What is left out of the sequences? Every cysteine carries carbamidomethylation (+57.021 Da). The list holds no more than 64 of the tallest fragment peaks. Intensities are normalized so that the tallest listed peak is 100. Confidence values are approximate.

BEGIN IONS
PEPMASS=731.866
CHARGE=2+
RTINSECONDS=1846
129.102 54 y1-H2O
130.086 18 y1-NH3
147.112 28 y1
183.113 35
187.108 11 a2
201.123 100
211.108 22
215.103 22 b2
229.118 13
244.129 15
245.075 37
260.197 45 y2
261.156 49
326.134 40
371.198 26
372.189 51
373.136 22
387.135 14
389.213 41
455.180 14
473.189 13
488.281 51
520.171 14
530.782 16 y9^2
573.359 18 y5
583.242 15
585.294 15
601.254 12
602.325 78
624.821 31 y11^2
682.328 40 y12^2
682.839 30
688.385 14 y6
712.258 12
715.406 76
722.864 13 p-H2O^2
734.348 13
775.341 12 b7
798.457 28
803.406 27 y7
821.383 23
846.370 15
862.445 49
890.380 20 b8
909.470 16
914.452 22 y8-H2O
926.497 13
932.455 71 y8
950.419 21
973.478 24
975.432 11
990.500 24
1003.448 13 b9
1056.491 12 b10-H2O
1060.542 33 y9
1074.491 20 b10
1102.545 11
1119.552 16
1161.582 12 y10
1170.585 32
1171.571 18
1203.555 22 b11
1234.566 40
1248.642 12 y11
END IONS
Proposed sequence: VDSTKEDDLAELK (99%)
Modified residues: none | Calculated monoisotopic mass: 1461.7199 Da | Matched intensity: 34% | Bond coverage: 12 of 12 | Protein match: Rap1 GTPase-GDP dissociation stimulator 1 (Rap1gds1, A0A0G2K1D2) | Protein's organism: Rattus norvegicus | Measured neutral mass: 1461.717 Da | Order not fixed by the main ion series: none
Looks chimeric with: EVDEQM(ox)LNVQNK [z=2] - 229.118 b2 | 261.156 y2 | 389.213 y3 | 473.189 b4 | 488.281 y4 | 602.325 y5 | 715.406 y6 | 862.445 y7 | 990.500 y8 | 1234.566 y10

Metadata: The origin of the sample is Rattus norvegicus. For digestion, trypsin was used. Spectra were acquired by HCD fragmentation; the instrument was Orbitrap Exploris 480.